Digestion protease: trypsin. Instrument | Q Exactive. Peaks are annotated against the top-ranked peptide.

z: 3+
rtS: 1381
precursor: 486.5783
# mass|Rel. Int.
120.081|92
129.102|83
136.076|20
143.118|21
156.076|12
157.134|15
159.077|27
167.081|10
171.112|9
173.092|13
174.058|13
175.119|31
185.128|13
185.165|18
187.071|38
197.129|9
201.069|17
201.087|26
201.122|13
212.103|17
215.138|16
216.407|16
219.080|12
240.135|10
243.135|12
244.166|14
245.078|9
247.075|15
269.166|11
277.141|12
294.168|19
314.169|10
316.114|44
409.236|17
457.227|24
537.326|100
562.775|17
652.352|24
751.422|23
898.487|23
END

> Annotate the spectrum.
imm(F) 120.081; y1-18 129.102; a2 219.080; y2 244.166; b2 247.075; y4^2 269.166; int. AEL 314.169; int. DAE 316.114; y4 537.326; y5 652.352; y6 751.422; y7 898.487

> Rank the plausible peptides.
MDAELFVDHRPK
Confidence in the match: 0.99

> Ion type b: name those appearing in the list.
b2.